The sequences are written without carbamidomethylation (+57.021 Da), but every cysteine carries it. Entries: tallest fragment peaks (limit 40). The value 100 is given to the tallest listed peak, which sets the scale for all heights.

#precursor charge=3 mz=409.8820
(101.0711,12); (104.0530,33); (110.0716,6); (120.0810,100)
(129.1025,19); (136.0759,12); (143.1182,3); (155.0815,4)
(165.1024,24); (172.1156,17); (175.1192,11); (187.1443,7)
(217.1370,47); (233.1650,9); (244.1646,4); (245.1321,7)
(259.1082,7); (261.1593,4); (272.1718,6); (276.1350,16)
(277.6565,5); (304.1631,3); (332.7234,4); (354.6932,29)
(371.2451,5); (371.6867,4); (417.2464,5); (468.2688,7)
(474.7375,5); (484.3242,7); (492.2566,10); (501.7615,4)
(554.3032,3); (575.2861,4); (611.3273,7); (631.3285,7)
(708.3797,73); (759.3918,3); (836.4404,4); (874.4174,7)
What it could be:
1. MLFQPGHIER | very high
Mods: none
Monoisotopic mass: 1226.6230 Da
Precursor error: +0.9 ppm
Matched intensity: 71%
Bonds covered: 8 of 9
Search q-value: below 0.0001
Precursor neutral mass: 1226.624 Da
Fragment matches: 120.0810 (Imm-F); 708.3797 (y6); 217.1370 (a2); 104.0530 (Imm-M); 354.6932 (y6++); 276.1350 (int(FQ)); 101.0711 (Imm-Q); 175.1192 (y1); 492.2566 (y8++); 233.1650 (int(LF-CO)); 611.3273 (y5); 245.1321 (b2); 110.0716 (Imm-H); 277.6565 (y4++); 417.2464 (y3); 836.4404 (y7); 261.1593 (int(LF)); 155.0815 (int(PG)); 304.1631 (y2); 554.3032 (y4)

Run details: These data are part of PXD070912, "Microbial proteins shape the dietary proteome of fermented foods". Sample conditions: material: tempeh; extract: SDS lysate, S-Trap tryptic peptides. Protein digestion was performed with trypsin. Fragment spectra were generated by HCD and measured on Orbitrap Exploris 480.